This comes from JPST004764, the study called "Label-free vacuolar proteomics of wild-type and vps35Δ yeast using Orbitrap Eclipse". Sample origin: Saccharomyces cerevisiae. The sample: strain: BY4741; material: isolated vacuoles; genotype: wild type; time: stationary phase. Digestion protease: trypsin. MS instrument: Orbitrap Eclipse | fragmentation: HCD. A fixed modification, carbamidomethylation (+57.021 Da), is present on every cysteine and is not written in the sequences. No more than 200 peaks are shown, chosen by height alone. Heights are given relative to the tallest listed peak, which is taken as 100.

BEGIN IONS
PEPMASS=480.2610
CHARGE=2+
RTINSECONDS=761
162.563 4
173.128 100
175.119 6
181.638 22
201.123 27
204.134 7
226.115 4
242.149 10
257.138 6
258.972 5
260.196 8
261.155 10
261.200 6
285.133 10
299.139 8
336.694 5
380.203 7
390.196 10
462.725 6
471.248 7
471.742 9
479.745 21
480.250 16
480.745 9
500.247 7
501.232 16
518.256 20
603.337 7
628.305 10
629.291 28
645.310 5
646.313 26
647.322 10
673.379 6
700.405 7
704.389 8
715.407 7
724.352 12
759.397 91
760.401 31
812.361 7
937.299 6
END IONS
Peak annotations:
- a2, 173.128
- b2, 201.123
- y2, 204.134
- int LQ, 242.149
- y3, 261.155
- y7^2+, 380.203
- y4, 390.196
- precursor-NH3^2+, 471.742
- y5-H2O, 500.247
- y5-NH3, 501.232
- y5, 518.256
- y6-H2O, 628.305
- y6-NH3, 629.291
- y6, 646.313
- y6 isotope, 647.322
- y7, 759.397
- y7 isotope, 760.401
Best candidate: SILQQEGGK
Reliability: 99%
Alternatives: n/a
Calculated monoisotopic mass: 958.5084 Da
Error: -1.0 ppm
Matched intensity: 67%
Bond coverage: 6 of 8
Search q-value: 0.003
Specificity: one end was not made by the enzyme
Residues whose order the peaks leave open: S1-I2, G8-K9